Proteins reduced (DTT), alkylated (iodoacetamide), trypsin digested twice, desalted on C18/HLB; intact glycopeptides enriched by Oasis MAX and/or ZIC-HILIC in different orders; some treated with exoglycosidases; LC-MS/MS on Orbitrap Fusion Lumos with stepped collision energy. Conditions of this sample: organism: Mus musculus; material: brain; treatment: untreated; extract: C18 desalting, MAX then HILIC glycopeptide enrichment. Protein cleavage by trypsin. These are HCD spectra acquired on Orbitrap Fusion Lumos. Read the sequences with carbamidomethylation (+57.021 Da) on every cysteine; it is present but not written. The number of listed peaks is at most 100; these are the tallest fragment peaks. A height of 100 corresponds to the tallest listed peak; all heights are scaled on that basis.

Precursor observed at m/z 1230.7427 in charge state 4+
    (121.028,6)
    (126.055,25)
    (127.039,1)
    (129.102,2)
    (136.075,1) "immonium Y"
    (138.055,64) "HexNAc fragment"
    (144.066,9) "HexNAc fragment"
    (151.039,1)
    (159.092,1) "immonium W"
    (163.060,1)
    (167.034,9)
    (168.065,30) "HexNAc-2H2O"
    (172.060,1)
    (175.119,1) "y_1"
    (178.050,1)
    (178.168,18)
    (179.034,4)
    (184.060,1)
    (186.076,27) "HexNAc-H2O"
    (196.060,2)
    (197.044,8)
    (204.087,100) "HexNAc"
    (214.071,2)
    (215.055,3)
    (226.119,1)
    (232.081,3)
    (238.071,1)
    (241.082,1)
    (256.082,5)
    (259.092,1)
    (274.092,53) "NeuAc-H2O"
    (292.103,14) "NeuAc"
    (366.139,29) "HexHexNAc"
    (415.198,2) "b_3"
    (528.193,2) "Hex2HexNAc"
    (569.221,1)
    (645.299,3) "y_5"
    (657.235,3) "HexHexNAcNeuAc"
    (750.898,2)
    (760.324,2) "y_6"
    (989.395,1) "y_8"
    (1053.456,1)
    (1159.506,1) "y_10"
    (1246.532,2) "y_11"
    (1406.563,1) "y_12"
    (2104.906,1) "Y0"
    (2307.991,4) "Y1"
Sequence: LDWLGN(HexNAc7Hex5NeuAc2)CSGLNDDSYGYR at M+1 - strong, 90%
Modified residues: an N-glycan of composition HexNAc7Hex5NeuAc2 on N6
Intensity explained: 77%
Cleavages seen: 8 of 17
From protein: Sodium/potassium-transporting ATPase subunit beta-1 (Atp1b1, P14094)
Measured neutral mass: 4918.942 Da (M+1 peak)
Residues the ladder does not order: L1-W3, L4-N6, G9-L10, N11-D12, S14-Y17